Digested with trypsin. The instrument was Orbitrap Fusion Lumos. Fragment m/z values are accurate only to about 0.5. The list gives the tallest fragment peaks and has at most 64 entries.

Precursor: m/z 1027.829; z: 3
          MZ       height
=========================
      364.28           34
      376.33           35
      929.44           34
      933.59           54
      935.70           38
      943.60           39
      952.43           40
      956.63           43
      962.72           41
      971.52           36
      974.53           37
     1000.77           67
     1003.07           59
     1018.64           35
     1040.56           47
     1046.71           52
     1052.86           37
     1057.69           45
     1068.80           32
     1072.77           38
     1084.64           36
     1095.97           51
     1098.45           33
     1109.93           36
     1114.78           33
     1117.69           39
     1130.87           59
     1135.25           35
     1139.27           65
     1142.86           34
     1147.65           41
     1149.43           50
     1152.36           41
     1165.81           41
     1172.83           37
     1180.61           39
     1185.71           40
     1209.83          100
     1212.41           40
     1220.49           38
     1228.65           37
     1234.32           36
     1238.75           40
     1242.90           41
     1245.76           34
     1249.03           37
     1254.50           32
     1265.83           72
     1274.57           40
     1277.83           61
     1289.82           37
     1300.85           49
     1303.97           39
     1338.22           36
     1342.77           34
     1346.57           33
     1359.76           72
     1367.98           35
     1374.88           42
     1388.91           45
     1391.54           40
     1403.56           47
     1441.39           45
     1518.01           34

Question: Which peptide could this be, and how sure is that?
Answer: SLYYFIQQDTKGDYQRALLNLC[Carbamidomethyl]GGEE (prob. 0.99)

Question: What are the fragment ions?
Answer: 364.28 is b3, 962.72 is y17++, 1095.97 is b18++, 1209.83 is b20++, 1346.57 is b22++, 1359.76 is y12 or y23++, 1374.88 is b23++, 1403.56 is b24++, 1441.39 is y24++

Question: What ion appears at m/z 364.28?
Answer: The signal at m/z 364.28 corresponds to b3, namely the first 3 residues (SLY), charge 1+.